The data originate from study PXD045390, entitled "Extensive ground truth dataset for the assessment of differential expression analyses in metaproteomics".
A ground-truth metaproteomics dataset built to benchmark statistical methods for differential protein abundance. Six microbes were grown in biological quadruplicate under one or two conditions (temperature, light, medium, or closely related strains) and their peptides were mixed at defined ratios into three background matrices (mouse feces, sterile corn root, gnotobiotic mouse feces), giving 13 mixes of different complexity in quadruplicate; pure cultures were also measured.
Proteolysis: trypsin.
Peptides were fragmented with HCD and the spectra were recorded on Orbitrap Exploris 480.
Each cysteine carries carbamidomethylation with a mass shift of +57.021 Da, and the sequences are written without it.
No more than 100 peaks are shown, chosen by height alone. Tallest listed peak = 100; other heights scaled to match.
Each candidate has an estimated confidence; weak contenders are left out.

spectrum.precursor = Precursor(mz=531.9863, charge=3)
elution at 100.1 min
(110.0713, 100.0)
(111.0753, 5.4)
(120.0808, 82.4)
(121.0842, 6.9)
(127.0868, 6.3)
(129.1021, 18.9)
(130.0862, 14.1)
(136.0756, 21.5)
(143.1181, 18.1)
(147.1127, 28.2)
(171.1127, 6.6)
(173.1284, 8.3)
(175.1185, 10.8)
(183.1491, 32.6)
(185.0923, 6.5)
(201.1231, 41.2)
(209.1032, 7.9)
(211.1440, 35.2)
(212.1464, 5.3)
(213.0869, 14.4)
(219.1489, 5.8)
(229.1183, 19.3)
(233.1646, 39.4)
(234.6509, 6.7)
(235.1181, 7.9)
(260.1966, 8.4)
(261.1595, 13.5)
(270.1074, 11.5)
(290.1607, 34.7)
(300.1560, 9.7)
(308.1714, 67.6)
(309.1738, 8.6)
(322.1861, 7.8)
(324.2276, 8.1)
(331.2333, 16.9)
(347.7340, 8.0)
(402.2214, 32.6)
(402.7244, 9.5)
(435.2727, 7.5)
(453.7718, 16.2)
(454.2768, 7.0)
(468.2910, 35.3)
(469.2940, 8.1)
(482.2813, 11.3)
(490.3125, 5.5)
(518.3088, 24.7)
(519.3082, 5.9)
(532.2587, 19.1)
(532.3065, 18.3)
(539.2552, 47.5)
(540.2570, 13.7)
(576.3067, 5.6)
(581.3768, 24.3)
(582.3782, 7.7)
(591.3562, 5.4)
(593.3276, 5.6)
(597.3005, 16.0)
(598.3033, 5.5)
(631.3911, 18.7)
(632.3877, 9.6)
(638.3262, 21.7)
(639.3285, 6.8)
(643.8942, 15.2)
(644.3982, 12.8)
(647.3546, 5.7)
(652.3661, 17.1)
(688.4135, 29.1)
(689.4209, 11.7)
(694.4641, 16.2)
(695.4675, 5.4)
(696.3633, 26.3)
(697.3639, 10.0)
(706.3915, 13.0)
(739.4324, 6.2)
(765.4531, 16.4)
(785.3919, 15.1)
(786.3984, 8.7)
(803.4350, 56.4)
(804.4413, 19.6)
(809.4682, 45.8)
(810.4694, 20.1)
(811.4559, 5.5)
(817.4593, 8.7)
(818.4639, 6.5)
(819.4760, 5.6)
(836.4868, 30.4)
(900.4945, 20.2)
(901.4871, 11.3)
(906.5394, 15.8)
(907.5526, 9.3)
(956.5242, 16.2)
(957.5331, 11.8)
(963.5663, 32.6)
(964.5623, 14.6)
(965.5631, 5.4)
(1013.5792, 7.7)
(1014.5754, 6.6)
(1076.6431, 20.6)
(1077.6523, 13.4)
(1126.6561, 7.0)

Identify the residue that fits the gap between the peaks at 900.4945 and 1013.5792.
Gap 113.0847: leucine or isoleucine (L/I), residue mass 113.0841.

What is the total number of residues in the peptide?
A total of 15 residues.

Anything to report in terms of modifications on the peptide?
No.

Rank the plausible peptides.
GIHPLLGPDLLHALK 99%

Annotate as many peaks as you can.
110.0713 immonium H, 111.0753 immonium H M+1, 129.1021 y1-H2O, 130.0862 y1-NH3, 143.1181 a2, 147.1127 y1, 171.1127 b2, 234.6509 y4++, 260.1966 y2, 270.1074 GPD internal, 290.1607 b3-H2O, 308.1714 b3, 309.1738 b3 M+1, 322.1861 LHA internal, 324.2276 PLL internal, 331.2333 y3, 347.7340 y6++, 435.2727 LLHA internal, 453.7718 y8++, 454.2768 y8++ M+1, 468.2910 y4, 469.2940 y4 M+1, 482.2813 y9++, 490.3125 a5, 518.3088 b5, 519.3082 b5 M+1, 581.3768 y5, 582.3782 y5 M+1, 593.3276 PLLGPD internal, 631.3911 b6, 643.8942 y12++, 644.3982 y12++ M+1, 647.3546 PDLLHA internal, 688.4135 b7, 689.4209 b7 M+1, 694.4641 y6, 695.4675 y6 M+1, 900.4945 b9, 906.5394 y8, 963.5663 y9, 964.5623 y9 M+1, 965.5631 y9 M+2, 1013.5792 b10, 1014.5754 b10 M+1, 1076.6431 y10, 1077.6523 y10 M+1, 1126.6561 b11
Likely interfering peptide: DRPIDVLFVGGYSR, charge 3, m/z 531.95; its peaks: 175.1185 y1, 539.2552 y5, 597.3005 b5, 638.3262 y6, 696.3633 b6, 785.3919 y7, 956.5242 b8